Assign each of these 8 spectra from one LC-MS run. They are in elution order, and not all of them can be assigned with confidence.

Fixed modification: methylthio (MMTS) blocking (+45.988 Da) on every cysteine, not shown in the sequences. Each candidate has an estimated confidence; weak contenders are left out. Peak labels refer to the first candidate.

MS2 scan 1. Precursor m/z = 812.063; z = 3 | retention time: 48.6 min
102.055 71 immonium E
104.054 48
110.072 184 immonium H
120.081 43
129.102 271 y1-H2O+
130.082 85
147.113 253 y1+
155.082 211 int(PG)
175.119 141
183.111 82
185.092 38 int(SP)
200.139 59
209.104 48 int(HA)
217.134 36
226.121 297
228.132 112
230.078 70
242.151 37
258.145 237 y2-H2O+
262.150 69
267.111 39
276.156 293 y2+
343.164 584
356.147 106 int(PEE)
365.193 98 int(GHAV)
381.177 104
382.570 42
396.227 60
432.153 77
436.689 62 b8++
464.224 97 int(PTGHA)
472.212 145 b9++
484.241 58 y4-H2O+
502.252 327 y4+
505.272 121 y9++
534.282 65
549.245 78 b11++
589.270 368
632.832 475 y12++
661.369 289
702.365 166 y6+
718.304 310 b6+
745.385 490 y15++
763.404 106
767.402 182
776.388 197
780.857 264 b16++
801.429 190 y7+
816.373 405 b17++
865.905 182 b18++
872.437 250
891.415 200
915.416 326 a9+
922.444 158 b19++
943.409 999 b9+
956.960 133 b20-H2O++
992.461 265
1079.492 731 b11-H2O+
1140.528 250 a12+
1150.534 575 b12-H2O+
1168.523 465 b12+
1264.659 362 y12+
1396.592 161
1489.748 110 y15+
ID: TDRTDEPGAPGAPTGHAVLSPEEK at M+2 [0.99]

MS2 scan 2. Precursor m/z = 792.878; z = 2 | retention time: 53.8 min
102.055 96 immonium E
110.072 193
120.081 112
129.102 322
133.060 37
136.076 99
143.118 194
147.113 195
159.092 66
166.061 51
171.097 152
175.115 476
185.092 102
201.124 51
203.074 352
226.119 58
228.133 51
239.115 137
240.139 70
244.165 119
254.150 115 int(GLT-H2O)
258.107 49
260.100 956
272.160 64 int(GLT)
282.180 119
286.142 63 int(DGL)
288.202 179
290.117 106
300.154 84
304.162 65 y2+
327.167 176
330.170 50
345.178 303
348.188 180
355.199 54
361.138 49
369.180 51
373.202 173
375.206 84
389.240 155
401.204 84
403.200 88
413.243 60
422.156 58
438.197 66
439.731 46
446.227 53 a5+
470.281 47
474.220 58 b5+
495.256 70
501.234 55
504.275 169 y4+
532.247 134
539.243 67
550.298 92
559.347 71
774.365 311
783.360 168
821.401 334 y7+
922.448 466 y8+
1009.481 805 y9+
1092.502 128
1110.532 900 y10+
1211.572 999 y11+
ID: SDGLTTSTSTESLER at M+1 [0.99]
Taxon: Gallus gallus

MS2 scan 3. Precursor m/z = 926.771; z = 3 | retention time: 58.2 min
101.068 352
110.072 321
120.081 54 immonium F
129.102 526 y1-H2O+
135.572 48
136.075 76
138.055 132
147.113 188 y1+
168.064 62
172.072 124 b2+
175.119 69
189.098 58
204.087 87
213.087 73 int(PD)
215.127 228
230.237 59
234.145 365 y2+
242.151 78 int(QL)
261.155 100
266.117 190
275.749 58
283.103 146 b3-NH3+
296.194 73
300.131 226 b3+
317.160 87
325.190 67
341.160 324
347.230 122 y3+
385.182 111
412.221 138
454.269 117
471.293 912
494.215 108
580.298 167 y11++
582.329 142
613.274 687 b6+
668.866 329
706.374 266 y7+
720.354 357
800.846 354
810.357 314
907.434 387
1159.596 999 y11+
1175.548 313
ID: NGQQGQEDKENDKFPDQLSSNAISK at M+1 [0.85]; alternatively other [0.15]
Taxon: Gallus gallus

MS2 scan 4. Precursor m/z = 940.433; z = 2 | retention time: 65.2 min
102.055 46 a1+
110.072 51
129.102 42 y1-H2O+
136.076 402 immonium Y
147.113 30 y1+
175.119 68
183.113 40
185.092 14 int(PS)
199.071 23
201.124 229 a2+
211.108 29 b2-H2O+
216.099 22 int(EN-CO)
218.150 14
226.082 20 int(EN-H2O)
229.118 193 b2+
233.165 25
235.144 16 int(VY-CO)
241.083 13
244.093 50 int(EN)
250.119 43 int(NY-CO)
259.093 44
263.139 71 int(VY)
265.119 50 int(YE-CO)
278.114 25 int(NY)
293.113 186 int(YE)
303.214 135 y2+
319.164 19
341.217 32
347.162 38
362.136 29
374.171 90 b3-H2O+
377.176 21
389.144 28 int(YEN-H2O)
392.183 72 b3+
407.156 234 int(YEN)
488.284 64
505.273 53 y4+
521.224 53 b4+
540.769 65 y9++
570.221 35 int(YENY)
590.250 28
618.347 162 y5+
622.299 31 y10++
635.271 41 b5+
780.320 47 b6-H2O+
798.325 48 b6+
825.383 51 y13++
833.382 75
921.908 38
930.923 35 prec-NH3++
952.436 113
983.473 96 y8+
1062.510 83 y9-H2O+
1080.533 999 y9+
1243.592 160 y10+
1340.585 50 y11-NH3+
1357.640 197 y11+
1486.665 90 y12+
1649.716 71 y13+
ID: EVYENYPSYDLSDRK at M+2 [0.99]
Taxon: Gallus gallus

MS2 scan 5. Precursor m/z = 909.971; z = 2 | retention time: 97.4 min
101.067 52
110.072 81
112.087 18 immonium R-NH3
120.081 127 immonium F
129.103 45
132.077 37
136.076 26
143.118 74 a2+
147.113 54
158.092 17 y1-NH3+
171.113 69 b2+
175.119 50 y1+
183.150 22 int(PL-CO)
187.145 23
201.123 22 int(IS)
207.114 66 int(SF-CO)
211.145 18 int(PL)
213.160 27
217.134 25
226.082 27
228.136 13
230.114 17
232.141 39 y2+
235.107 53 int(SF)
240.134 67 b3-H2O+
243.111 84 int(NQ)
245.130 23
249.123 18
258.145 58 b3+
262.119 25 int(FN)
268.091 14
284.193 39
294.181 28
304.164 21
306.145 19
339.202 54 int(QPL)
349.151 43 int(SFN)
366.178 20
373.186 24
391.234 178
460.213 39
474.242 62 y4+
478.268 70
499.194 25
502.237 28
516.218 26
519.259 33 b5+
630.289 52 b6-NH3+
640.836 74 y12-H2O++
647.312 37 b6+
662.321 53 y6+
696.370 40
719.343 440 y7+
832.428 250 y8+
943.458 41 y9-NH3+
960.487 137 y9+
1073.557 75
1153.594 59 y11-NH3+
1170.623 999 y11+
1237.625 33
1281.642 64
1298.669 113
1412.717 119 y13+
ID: GISFNQPLQIGSTNQGR at M+2 [0.99]
Taxon: Gallus gallus

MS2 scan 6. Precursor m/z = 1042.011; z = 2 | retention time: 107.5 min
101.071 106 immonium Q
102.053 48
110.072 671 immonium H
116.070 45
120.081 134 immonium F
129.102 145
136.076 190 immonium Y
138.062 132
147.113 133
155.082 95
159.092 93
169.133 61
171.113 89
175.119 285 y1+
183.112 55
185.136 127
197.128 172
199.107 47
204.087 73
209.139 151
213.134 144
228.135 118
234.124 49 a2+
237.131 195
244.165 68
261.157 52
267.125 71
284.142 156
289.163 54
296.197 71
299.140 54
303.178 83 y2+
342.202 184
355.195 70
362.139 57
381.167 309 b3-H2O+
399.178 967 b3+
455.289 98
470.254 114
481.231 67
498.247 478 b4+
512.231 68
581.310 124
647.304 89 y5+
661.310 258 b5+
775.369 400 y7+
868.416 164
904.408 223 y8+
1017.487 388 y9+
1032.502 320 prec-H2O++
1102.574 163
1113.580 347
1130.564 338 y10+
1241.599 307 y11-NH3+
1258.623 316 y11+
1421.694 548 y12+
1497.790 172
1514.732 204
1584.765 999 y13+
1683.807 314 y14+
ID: NFHVYYQLIEGASQEQR at M+1 [0.99]

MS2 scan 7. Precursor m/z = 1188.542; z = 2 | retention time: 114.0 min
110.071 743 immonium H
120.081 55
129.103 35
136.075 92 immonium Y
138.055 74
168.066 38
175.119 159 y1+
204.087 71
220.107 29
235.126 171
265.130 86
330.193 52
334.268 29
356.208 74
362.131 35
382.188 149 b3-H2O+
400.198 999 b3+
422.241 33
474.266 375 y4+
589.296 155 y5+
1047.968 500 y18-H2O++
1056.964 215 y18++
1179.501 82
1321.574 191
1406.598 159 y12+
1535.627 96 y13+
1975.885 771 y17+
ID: YVHPLTEEAIEEMEDDGIER at M+1 [0.90]
Taxon: Gallus gallus

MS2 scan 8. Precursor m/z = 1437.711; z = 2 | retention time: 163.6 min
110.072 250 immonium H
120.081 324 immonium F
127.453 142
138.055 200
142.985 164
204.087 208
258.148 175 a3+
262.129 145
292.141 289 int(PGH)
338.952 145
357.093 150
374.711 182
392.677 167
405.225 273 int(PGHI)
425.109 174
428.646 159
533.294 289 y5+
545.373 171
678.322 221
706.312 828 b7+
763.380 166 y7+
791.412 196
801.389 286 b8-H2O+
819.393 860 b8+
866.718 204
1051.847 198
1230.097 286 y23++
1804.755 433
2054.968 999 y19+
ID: DGIEPGHIPGSLNMPFTSFLTESGLEK at M+1 [0.60]; alternatively other [0.40]

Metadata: Sampled organism(s): Gallus gallus. Recorded for this sample: strain: specific-pathogen-free White Leghorn; material: spleen; time: 4 days post-infection. Protease used: trypsin. Instrument: Q Exactive.